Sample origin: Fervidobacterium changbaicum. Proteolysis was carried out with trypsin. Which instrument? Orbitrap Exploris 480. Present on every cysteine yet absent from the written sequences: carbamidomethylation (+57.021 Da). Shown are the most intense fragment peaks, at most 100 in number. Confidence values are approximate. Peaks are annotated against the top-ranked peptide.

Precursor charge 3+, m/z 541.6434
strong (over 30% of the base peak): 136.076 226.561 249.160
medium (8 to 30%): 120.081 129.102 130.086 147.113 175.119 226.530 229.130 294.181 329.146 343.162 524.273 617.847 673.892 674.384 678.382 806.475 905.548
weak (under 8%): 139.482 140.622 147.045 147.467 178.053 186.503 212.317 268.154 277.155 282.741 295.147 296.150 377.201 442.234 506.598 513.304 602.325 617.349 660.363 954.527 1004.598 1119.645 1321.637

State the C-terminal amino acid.
Lysine (K).

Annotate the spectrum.
120.081 F immonium | 129.102 y1-H2O | 130.086 y1-NH3 | 136.076 Y immonium | 147.113 y1 | 249.160 a2 | 277.155 b2 | 294.181 y2 | 329.146 internal-NDV | 343.162 internal-IND | 617.349 y11++ | 617.847 y11++ isotope | 660.363 y6-H2O | 673.892 y12++ | 678.382 y6 | 806.475 y7 | 905.548 y8 | 1119.645 y10

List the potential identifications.
YIINDVVKGEVVFK, 99%

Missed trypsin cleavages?
n = 1; after K8.

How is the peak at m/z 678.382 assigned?
The peak at m/z 678.382 comes from y6, that is, the last 6 residues (GEVVFK), charge 1+.